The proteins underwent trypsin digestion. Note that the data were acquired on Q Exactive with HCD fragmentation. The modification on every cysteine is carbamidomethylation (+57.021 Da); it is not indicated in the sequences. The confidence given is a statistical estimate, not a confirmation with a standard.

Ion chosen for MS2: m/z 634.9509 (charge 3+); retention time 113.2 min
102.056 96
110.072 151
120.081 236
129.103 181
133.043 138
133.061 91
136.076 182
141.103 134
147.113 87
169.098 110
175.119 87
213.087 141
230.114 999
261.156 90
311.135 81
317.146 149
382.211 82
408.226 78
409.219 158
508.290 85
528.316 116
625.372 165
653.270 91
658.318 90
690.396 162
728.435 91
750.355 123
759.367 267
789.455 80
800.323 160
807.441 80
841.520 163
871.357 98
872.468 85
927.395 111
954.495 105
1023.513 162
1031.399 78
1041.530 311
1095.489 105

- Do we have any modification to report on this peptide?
  Modifications to report: none.

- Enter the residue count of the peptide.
  16 amino acid residues.

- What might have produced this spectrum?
  HMAETTEACITSYFNK
P(correct): 0.99

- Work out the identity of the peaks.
  imm E = 102.056, imm H = 110.072, imm F = 120.081, y(1)-H2O = 129.103, imm C(cam) = 133.043, imm Y = 136.076, y(1) = 147.113, y(2) = 261.156, y(3) = 408.226, b(6)-H2O = 653.270, y(5) = 658.318, y(6) = 759.367, b(7) = 800.323, b(8) = 871.357, y(7) = 872.468, b(9) = 1031.399